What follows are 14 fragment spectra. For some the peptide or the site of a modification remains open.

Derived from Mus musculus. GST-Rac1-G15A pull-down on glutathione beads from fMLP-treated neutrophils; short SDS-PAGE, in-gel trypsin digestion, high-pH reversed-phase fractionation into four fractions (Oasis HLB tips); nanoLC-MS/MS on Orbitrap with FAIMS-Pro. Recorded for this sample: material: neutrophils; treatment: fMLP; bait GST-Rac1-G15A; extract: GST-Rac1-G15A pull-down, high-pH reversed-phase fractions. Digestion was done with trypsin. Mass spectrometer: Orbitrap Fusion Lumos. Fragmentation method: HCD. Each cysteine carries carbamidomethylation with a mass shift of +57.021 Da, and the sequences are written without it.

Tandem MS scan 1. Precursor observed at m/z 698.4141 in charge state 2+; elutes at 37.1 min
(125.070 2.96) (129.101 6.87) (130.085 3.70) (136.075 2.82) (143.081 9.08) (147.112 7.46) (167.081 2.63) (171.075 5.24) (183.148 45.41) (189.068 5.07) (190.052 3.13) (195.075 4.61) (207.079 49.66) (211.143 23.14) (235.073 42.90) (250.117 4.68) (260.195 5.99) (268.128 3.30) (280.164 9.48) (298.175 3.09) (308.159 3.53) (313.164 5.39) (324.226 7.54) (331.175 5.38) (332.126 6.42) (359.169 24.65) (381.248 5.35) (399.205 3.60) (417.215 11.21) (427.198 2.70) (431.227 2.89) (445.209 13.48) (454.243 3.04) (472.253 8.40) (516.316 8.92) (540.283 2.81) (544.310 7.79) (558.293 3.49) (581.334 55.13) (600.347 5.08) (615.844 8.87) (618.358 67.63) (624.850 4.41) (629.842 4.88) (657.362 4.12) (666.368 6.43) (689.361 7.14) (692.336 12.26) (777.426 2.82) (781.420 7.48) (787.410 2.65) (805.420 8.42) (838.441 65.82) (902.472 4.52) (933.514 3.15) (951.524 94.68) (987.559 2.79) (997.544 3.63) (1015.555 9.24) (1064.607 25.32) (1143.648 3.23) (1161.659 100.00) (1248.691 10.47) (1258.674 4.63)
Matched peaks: no assignments
Candidates: unidentified

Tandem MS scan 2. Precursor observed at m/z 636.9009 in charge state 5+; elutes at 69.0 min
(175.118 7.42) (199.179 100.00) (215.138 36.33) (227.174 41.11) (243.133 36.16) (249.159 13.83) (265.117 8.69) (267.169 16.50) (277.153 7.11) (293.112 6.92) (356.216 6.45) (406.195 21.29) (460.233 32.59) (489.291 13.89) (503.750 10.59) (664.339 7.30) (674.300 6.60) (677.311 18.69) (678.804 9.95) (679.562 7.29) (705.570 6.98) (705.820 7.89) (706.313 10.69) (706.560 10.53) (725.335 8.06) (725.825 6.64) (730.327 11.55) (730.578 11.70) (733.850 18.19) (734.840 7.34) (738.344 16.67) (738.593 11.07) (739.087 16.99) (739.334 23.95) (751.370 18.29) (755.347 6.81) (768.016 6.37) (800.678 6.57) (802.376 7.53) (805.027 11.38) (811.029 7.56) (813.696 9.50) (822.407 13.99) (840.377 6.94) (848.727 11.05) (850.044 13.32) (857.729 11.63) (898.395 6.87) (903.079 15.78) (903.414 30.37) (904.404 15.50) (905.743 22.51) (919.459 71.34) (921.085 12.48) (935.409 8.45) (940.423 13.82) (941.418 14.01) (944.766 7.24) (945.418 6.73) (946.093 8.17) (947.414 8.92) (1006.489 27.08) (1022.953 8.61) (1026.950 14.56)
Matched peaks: no assignments
Candidates: unassigned

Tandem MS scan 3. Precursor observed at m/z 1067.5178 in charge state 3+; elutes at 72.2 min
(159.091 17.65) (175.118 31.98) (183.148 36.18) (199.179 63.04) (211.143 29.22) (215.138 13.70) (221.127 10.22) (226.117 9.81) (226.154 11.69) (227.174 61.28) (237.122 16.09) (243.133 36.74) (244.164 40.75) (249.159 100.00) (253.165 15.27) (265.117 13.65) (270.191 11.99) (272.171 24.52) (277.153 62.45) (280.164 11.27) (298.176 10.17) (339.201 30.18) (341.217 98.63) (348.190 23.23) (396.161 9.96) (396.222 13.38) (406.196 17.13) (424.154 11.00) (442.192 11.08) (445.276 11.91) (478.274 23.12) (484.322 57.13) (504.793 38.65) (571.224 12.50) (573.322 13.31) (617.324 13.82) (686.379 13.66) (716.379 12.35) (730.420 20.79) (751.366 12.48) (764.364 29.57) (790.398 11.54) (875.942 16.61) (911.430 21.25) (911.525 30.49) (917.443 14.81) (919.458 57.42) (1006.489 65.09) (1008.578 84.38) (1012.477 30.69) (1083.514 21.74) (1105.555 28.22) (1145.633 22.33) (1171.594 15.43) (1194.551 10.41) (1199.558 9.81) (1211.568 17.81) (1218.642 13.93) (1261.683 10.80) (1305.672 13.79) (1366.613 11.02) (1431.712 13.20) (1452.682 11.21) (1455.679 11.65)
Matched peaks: no assignments
Candidates: no reliable match

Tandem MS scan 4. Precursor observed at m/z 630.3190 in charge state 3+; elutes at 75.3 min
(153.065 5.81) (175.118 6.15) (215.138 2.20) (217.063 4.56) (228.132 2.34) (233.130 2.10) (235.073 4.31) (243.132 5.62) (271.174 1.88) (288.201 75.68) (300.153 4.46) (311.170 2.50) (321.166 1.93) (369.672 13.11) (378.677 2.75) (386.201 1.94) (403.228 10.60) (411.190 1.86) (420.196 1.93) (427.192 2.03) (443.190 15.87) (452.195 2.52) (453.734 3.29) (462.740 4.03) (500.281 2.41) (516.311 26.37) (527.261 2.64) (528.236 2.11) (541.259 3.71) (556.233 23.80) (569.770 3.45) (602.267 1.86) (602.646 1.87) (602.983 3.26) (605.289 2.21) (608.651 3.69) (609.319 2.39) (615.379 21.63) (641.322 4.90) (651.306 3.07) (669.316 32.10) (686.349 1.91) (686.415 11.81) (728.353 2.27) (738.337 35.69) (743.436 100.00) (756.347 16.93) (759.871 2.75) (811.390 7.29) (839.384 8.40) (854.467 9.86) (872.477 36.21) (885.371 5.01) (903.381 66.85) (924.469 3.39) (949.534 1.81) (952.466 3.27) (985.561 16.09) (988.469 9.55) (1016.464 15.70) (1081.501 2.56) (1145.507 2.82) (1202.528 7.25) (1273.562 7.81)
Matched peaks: no assignments
Candidates: none found

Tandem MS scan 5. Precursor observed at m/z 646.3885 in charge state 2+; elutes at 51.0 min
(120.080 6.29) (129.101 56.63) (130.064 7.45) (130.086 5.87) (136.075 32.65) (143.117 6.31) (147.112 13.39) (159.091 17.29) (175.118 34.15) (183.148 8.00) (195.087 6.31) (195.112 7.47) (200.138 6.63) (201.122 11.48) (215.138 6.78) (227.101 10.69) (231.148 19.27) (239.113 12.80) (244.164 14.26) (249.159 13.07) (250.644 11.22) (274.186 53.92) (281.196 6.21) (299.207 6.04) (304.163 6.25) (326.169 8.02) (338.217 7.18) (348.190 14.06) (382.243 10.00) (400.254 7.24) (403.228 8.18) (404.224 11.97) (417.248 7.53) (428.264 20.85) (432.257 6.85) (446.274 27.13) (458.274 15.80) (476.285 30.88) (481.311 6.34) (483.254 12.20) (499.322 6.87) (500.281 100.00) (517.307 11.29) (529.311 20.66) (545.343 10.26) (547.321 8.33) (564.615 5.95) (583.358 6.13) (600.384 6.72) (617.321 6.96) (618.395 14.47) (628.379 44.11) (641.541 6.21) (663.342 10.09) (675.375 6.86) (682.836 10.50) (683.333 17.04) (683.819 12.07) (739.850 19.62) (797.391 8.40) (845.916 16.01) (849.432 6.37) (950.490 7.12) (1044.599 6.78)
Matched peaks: no assignments
Candidates: not identified

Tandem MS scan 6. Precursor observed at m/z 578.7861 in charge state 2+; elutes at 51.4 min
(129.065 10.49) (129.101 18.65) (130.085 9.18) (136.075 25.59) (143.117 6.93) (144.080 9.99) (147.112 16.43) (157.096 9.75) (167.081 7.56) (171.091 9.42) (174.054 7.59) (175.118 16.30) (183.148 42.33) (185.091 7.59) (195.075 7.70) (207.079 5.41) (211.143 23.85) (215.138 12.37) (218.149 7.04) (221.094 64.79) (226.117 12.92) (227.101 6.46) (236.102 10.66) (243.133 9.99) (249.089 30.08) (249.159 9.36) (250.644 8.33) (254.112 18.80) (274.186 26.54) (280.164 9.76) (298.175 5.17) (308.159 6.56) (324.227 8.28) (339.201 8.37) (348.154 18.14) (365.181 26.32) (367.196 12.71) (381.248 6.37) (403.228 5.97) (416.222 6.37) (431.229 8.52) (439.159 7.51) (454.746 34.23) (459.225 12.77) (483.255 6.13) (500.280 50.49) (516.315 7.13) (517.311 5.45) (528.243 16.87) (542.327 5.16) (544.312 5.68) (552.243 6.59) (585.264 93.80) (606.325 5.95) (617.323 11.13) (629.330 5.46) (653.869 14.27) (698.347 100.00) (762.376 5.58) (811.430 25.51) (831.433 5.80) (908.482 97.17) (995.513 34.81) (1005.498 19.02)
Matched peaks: no assignments
Candidates: no reliable match

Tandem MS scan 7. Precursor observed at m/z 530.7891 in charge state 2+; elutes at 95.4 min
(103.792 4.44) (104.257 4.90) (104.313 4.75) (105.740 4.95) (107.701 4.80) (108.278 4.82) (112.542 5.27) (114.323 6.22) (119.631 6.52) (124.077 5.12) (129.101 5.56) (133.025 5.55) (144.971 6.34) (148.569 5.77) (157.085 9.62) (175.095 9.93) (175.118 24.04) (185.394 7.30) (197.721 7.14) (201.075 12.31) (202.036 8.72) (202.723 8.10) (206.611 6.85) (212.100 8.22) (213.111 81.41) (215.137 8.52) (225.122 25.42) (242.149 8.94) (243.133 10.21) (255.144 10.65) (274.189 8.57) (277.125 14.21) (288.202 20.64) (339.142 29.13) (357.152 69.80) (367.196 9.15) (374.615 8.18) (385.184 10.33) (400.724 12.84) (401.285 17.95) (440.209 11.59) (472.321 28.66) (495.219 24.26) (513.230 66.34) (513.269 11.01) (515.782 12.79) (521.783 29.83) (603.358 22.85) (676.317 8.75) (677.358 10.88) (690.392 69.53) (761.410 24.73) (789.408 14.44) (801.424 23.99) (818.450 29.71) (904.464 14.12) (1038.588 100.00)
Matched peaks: no assignments
Candidates: not identified

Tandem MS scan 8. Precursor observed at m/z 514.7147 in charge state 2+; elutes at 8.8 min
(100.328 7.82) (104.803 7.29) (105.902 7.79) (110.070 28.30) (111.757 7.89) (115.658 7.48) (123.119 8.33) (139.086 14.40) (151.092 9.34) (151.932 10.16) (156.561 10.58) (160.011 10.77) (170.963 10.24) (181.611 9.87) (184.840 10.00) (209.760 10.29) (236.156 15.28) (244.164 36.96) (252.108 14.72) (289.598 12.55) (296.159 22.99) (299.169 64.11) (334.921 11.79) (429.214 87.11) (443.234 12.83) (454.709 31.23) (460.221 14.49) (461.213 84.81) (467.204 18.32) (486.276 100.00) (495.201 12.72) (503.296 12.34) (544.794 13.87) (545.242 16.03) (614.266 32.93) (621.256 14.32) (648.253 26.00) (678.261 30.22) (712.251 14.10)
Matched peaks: no assignments
Candidates: no confident match

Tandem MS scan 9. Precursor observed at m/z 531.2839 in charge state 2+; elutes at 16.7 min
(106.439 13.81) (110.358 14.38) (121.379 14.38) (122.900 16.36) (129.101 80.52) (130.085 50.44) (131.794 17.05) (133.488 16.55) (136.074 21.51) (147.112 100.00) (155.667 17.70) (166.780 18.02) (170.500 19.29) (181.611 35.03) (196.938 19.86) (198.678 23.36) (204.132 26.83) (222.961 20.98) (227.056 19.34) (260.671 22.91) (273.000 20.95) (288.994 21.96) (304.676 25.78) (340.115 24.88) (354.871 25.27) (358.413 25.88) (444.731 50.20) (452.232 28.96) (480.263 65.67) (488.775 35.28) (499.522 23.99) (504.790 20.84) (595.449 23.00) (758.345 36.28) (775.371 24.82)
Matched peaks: no assignments
Candidates: no confident match

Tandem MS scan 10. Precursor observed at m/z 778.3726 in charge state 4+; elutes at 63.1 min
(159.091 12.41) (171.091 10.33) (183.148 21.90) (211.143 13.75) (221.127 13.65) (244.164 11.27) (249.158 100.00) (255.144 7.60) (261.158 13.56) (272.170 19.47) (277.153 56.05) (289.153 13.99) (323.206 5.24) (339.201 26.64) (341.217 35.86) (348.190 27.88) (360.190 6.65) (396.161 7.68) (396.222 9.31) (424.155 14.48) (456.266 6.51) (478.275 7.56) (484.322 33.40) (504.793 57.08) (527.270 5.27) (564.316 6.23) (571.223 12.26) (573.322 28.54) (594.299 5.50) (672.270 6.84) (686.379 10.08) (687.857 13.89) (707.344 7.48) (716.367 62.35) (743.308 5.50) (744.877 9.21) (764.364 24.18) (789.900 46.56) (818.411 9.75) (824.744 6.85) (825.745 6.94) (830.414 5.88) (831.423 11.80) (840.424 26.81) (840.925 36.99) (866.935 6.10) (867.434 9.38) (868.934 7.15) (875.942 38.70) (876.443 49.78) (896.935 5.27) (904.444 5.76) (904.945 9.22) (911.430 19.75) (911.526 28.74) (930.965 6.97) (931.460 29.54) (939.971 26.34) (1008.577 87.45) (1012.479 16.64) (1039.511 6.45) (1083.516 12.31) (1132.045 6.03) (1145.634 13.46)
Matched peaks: no assignments
Candidates: none found

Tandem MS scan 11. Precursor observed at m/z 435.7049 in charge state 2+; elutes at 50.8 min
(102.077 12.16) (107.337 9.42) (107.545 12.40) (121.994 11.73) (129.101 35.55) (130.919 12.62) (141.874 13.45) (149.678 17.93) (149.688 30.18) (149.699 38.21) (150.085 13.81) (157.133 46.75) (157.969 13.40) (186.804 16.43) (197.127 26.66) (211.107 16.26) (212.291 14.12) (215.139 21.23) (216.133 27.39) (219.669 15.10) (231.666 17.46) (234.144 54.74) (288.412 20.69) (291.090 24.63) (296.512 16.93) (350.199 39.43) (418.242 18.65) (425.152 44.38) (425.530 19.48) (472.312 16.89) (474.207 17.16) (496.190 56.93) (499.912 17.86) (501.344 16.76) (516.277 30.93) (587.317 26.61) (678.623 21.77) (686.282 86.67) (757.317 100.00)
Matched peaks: no assignments
Candidates: no confident match

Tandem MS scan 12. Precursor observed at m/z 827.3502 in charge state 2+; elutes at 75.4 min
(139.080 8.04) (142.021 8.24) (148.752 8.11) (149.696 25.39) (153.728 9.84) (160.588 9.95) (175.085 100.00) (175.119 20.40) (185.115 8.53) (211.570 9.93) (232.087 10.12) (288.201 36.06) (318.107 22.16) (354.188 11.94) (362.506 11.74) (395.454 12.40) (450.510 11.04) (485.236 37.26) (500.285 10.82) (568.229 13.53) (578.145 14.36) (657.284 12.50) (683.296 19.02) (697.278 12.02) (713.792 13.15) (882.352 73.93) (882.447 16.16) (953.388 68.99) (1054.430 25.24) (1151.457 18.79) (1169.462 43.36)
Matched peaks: no assignments
Candidates: unassigned

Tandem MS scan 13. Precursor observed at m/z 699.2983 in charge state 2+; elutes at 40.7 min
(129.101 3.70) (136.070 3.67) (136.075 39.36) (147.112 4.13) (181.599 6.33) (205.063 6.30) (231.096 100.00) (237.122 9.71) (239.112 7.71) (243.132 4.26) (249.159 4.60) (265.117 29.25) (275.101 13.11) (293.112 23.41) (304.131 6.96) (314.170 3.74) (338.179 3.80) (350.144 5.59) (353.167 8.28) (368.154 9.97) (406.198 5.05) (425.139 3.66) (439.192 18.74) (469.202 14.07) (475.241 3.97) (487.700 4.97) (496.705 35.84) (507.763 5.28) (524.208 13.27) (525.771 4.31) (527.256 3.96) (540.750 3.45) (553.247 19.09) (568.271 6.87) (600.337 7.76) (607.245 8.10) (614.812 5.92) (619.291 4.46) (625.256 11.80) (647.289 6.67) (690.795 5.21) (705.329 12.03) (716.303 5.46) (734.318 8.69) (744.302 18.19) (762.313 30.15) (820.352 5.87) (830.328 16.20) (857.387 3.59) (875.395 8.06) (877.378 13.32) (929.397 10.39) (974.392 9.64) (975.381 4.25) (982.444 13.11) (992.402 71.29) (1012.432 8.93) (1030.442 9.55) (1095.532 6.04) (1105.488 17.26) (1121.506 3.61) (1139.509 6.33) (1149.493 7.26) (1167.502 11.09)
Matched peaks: no assignments
Candidates: none found

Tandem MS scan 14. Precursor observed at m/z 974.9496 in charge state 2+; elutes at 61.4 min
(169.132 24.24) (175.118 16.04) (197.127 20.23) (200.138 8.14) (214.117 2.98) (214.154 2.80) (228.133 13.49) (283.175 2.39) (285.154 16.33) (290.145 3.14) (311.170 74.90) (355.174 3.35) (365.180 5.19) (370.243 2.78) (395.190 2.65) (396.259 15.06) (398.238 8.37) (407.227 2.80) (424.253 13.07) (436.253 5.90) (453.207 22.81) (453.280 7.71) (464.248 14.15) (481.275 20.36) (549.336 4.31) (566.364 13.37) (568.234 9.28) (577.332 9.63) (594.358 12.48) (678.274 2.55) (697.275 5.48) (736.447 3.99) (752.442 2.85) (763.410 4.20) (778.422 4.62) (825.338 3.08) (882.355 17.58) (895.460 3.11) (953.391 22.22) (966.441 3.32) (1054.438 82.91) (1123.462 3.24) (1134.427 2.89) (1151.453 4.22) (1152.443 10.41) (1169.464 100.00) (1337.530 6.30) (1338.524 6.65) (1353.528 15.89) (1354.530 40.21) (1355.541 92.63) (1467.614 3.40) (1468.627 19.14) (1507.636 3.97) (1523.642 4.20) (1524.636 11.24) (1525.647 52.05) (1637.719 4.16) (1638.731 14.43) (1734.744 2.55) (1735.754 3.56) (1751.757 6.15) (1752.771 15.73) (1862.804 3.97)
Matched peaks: no assignments
Candidates: no peptide assigned